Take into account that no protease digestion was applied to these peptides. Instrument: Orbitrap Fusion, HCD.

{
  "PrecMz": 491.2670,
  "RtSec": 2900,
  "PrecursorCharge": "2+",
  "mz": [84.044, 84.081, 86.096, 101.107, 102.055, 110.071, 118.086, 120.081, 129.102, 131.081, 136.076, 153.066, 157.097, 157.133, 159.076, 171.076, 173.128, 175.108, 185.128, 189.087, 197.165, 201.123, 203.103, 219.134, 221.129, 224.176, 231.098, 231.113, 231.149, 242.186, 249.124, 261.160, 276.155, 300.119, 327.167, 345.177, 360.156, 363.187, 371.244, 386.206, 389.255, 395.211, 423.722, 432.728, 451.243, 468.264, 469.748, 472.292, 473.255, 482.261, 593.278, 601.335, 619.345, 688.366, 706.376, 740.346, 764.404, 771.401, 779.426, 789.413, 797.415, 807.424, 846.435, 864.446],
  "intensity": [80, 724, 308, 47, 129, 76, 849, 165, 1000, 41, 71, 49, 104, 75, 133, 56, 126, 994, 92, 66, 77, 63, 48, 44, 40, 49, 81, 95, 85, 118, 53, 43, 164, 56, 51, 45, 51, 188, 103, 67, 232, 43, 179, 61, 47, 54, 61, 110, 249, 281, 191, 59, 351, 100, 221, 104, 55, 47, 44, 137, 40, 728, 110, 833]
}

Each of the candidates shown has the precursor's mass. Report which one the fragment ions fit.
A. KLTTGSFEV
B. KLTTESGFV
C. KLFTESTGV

Choice C, KLFTESTGV. Count the b and y ions that match: 5 for A, 5 for B and 13 for C.

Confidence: 0.99
Peak assignments: {"y1": 118.086, "y2": 175.108, "y3": 276.155, "y4": 363.187, "y6": 593.278, "y7": 740.346, "b2": 242.186, "b3": 389.255, "b5": 619.345, "b6": 706.376, "b7": 807.424, "b8": 864.446, "b8(2+)": 432.728, "y2-H2O": 157.097, "y4-H2O": 345.177, "b2-H2O": 224.176, "b3-H2O": 371.244, "b4-H2O": 472.292, "b5-H2O": 601.335, "b6-H2O": 688.366, "b7-H2O": 789.413, "b7-H2O(2+)": 395.211, "b8-H2O": 846.435, "b8-H2O(2+)": 423.722, "a1": 101.107, "a7": 779.426, "parent-H2O(2+)": 482.261, "int TG-CO": 131.081, "int TG": 159.076, "int ST-H2O": 171.076, "int ST": 189.087, "int TE-CO": 203.103, "int FT-CO": 221.129, "int TE": 231.098, "int FT-H2O": 231.113, "int FT": 249.124, "int LF": 261.160, "immonium E-H2O": 84.044, "immonium K-NH3": 84.081, "immonium L/I": 86.096, "immonium E": 102.055, "immonium F": 120.081}